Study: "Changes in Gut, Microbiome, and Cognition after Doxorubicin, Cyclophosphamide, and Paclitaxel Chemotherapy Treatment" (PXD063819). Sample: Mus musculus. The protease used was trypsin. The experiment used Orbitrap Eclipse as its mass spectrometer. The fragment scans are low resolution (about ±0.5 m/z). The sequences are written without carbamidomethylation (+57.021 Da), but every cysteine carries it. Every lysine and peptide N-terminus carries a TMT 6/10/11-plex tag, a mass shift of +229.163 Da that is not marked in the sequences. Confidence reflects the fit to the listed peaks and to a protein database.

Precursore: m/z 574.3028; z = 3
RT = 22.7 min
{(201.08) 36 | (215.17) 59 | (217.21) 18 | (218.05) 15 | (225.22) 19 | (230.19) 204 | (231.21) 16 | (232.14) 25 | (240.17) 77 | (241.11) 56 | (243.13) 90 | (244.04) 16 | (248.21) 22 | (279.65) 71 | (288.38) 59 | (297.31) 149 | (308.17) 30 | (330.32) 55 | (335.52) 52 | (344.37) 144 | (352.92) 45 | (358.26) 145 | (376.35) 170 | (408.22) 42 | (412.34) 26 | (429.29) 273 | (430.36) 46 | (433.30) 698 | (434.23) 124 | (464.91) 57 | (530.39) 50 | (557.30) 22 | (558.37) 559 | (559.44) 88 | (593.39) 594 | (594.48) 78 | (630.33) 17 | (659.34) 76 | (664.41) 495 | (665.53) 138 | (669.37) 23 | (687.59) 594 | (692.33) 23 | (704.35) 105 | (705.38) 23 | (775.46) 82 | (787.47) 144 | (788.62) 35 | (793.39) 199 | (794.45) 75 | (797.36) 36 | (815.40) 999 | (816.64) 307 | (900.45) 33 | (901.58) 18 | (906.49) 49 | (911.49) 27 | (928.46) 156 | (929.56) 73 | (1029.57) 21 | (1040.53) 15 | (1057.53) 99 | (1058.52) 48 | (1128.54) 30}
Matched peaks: 297.31 is y(3)++, 330.32 is a(1)+, 344.37 is b(4)++, 358.26 is b(1)+, 376.35 is y(1)+, 408.22 is b(5)++, 412.34 is b(2)-NH3+, 429.29 is b(2)+, 430.36 is b(2)+ isotope, 433.30 is y(2)+, 434.23 is y(2)+ isotope, 464.91 is b(6)++, 530.39 is a(3)+, 558.37 is b(3)+, 559.44 is b(3)+ isotope, 593.39 is y(3)+, 594.48 is y(3)+ isotope, 659.34 is a(4)+, 664.41 is y(4)+, 665.53 is y(4)+ isotope, 669.37 is b(4)-H2O+, 775.46 is y(5)-H2O+, 787.47 is a(5)+, 793.39 is y(5)+, 794.45 is y(5)+ isotope, 815.40 is b(5)+, 906.49 is y(6)+, 911.49 is b(6)-NH3+, 928.46 is b(6)+, 929.56 is b(6)+ isotope, 1057.53 is b(7)+, 1058.52 is b(7)+ isotope, 1128.54 is b(8)+
Best match: QAEEQLEACGK
Confidence: 0.99
Elemental formula: C66[13C]8H123N17[15N]2O25S; Calculated monoisotopic mass: 1719.8867 Da; Cleavages seen: 10 of 10; Observed mass: 1719.887 Da; Stretches of unproven order: none